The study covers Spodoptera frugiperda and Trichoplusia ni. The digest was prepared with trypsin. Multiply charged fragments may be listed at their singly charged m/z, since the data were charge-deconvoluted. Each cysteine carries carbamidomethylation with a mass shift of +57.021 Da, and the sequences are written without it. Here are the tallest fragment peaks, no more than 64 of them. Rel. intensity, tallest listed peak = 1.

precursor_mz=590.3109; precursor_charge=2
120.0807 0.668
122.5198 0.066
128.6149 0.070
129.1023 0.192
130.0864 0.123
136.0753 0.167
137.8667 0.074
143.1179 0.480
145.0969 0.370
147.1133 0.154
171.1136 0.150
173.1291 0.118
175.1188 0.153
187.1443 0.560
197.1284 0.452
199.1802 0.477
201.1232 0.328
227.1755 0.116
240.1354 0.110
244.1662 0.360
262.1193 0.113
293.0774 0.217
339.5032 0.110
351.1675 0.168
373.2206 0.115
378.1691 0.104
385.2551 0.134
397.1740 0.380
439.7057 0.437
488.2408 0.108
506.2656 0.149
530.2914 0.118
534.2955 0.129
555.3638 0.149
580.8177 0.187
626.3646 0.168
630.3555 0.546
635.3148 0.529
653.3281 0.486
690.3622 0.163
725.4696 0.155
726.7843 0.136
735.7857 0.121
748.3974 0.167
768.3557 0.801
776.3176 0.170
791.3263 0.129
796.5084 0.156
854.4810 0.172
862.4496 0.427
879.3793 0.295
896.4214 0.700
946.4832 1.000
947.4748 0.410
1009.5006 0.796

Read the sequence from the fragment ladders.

The 2+ precursor at m/z 590.3109 corresponds to a neutral mass of 1178.607 Da.

The y ladder begins at 19.018 (water plus a proton) and is read from the C-terminus:
y1 175.1188: +156.1010 = R
y3 373.2206: +198.1018 = a gap (could be P + T, in either order)
y4 488.2408: +115.0202 = D
y5 635.3148: +147.0740 = F
y6 748.3974: +113.0826 = L/I
y7 862.4496: +114.0522 = N
y8 1009.5006: +147.0510 = F
Mass difference, last y ion to MH+: 170.11 = a gap (could be A + V, or G + L/I, in either order)

Putting the steps together: <gap 170.11>FNLFD<gap 198.1018>R. This is not a full sequence. Read L as L or I.

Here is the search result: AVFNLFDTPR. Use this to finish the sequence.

170.11 Da is AV, whose residues add up to 170.106.
198.1018 Da is TP, whose residues add up to 198.100.
Its calculated mass is 1178.608 Da, and the precursor gives 1178.607.

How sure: confident, 99%
Peak annotations: 1009.5006 (y(8)); 120.0807 (imm. F); 635.3148 (y(5)); 143.1179 (a(2)); 862.4496 (y(7)); 748.3974 (y(6)); 175.1188 (y(1)); 171.1136 (b(2)); 373.2206 (y(3)); 488.2408 (y(4))